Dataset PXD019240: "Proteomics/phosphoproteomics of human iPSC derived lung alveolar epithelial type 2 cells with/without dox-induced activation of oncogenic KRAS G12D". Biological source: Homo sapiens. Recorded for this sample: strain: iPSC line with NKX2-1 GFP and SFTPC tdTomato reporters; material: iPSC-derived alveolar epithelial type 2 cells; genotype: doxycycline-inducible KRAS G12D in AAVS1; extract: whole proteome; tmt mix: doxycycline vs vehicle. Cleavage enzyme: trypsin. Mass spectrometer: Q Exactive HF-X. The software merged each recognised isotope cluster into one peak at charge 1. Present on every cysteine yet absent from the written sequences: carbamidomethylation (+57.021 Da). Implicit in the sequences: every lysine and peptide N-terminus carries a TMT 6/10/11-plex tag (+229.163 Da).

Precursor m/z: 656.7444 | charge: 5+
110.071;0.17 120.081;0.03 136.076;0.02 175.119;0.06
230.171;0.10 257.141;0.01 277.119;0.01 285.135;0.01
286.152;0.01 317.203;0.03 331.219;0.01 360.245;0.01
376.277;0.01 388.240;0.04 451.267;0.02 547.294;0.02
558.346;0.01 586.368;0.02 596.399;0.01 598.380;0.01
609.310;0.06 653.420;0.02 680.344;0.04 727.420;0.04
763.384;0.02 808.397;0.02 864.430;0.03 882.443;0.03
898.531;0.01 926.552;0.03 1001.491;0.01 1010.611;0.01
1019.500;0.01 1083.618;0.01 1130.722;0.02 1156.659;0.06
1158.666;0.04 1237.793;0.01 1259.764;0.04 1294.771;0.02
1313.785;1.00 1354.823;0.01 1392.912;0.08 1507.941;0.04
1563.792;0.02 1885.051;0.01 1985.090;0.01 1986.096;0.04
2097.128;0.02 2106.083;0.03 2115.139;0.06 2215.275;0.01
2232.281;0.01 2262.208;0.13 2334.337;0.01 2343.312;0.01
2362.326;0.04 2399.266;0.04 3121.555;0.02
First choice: TYDATTHFETTCDDIKNIYKR [90%]
PTMs: only the fixed ones; Precursor mass error: +0.2 ppm; Bonds covered: 9 of 20; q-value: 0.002; From protein: Rab GDP dissociation inhibitor beta (GDI2, P50395); Protein positions: 403-423; Neutral mass: 3278.686 Da; Order not fixed by the main ion series: Y2-D3, F8-E9, T10-D13, I15-K20
Explained peaks:
mz,ion
110.071,H immonium
230.171,cleaved tag
1392.912,y7+
175.119,y1+
609.310,b3+
1507.941,y8+
680.344,b4+
864.430,b6-H2O+
882.443,b6+
120.081,F immonium
763.384,b5-H2O+
136.076,Y immonium
1019.500,b7+
1985.090,y12+
331.219,b1+
1001.491,b7-H2O+